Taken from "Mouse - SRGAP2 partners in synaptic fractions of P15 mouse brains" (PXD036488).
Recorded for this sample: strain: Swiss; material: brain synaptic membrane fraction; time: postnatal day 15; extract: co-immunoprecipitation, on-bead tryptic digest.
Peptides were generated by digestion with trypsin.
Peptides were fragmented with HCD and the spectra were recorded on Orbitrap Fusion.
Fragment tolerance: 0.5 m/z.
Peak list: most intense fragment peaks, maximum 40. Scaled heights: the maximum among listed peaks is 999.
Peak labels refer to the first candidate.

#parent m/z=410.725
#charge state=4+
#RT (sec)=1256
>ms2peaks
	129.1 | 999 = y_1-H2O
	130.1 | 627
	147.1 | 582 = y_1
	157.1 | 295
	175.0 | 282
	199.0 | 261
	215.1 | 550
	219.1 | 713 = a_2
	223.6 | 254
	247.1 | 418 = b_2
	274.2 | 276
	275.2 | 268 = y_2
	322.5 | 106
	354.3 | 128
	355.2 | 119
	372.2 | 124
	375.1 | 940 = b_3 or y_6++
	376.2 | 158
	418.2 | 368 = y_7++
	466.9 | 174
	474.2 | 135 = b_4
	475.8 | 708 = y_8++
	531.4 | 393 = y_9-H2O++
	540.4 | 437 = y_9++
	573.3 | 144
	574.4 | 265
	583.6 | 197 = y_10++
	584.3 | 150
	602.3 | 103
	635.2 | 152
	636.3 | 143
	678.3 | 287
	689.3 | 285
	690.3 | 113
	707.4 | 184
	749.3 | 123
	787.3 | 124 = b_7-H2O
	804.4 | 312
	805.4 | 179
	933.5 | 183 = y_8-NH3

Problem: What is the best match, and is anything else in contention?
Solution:
* FVQVSEDSGRLFKK - 0.99

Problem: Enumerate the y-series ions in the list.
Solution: y1, y2, y7, y8, y9 and y10.

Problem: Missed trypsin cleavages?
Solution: 2 found, after R10 and K13.